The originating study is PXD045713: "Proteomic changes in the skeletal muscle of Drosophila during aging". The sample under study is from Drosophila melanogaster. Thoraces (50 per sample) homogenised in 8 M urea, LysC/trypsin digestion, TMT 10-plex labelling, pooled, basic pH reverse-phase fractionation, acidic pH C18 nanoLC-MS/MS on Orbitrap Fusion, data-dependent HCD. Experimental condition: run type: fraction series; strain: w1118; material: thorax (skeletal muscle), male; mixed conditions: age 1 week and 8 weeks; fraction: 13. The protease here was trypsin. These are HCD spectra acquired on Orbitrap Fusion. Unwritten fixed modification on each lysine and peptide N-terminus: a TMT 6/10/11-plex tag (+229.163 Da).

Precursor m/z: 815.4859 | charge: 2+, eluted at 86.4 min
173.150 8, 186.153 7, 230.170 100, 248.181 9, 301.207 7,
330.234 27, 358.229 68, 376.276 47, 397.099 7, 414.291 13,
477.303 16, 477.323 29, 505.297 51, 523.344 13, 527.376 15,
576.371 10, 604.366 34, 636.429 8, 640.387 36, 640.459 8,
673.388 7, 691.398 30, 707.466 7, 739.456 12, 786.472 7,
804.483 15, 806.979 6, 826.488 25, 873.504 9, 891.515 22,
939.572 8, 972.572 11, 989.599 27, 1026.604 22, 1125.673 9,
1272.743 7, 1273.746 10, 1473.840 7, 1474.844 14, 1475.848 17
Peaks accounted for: 376.276 = y1+ +K, 477.323 = y2+ +T, 640.387 = y3+ +Y, 739.456 = y4+ +V, 826.488 = y5+ +S, 939.572 = y6+ +L, 1026.604 = y7+ +S, 1125.673 = y8+ +V, 1272.743 = y9+ +F, 358.229 = b1+ +Q, 505.297 = b2+ +F, 604.366 = b3+ +V, 691.398 = b4+ +S, 804.483 = b5+ +L, 891.515 = b6+ +S, 673.388 = b4-H2O+, 786.472 = b5-H2O+, 873.504 = b6-H2O+, 972.572 = b7-H2O+, 330.234 = a1+, 477.303 = a2+, 576.371 = a3+, 806.979 = prec-NH3++, 230.170 = intact tag, 1273.746 = y9+ isotope
Sequences that fit:
1. QFVSLSVYTK	very high, 99%
Mods: only the fixed ones; Explained intensity: 79%; Backbone bonds with an ion: 9 of 9; Neutral mass: 1628.957 Da